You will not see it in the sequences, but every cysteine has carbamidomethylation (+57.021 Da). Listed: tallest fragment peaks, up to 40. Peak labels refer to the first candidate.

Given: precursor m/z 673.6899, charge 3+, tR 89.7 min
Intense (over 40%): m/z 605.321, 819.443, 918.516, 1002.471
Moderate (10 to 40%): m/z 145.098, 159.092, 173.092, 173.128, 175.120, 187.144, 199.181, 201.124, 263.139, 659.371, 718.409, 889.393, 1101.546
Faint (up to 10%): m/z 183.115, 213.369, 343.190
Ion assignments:
y2+ +PF: 263.139
y4+ +WR: 605.321
y5+ +L: 718.409
y6+ +T: 819.443
y7+ +V: 918.516
b2+ +TA: 173.092
b8+: 889.393
b9+ +I: 1002.471
b10+ +V: 1101.546
a2+: 145.098
internal VT-CO: 173.128
internal VT-H2O: 183.115
internal VT: 201.124
internal WR: 343.190
immonium W: 159.092
Proposed peptide: TATDKQEDIVVTLWRPF, 80% / TATDKQEDLVVTLWRPF, 20%
The I/L forms fit the peaks equally well.
Neutral mass: 2018.048 Da

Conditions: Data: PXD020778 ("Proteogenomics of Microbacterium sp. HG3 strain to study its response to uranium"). The sample comes from Microbacterium sp. The study examines the proteome of Microbacterium sp. HG3 exposed to 10 µM uranyl nitrate compared with unexposed control cultures. Samples were taken 30 min, 4 h and 24 h after exposure, and spectra were searched against a protein database derived from the strain's complete genome. Protein cleavage by trypsin. What were the spectra measured on? Q Exactive HF.